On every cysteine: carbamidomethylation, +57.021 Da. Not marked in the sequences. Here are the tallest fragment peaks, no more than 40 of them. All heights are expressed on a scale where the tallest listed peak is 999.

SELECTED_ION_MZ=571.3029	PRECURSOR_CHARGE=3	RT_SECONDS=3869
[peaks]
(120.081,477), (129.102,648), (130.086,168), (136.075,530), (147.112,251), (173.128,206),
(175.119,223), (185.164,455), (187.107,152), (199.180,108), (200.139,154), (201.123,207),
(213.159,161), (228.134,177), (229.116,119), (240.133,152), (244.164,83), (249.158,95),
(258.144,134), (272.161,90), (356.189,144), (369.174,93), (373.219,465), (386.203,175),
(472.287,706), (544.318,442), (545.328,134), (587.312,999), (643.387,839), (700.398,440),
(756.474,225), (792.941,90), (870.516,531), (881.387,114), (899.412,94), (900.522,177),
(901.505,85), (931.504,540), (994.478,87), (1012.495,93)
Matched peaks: 587.312 (y5), 472.287 (y4), 136.075 (immonium Y), 373.219 (y3), 700.398 (y6), 175.119 (y1), 201.123 (int SL), 173.128 (int SL-CO), 228.134 (y4-NH3^2), 187.107 (int VS), 240.133 (b2-H2O), 356.189 (y3-NH3), 258.144 (b2), 229.116 (int ID), 899.412 (b7), 1012.495 (b8), 369.174 (b3-H2O), 994.478 (b8-H2O)
Candidate peptides:
  EKEYYVSLIDVPTR (99%)
Modifications: none
Monoisotopic mass: 1710.8829 Da
Precursor error: +2.3 ppm
Share of listed intensity explained: 45%
Cleavages seen: 7 of 13
Protein: DNA replication licensing factor MCM6 (A0A7M7GD68)
Protein positions: 101-114
Neutral mass: 1710.887 Da
Likely also present: TGINIVANALR [z=2] - 272.161 (b3), 386.203 (b4), 544.318 (y5), 643.387 (y6), 756.474 (y7), 870.516 (y8)

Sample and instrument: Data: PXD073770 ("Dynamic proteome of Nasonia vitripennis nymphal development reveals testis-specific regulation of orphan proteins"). The biological material was derived from Nasonia vitripennis. Digestion: trypsin. Run on Q Exactive HF.